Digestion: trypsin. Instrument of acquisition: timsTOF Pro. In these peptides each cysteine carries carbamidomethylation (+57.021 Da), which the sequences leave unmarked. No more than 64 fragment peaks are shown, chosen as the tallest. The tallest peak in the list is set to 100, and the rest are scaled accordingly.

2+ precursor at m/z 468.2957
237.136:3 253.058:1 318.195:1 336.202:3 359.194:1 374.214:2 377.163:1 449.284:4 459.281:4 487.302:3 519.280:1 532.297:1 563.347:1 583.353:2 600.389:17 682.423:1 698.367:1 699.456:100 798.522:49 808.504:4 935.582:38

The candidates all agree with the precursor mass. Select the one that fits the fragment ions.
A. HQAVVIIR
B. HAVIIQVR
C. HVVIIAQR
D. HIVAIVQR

HVVIIAQR, choice C. How many b and y ions match? 1 for A, 1 for B, 8 for C and 1 for D.

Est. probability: 99%
Ions assigned: y3 374.214, y4 487.302, y5 600.389, y6 699.456, y7 798.522, b2 237.136, b3 336.202, b4 449.284, y5-NH3 583.353, y6-NH3 682.423, b3-H2O 318.195, parent-H2O++ 459.281, parent 935.582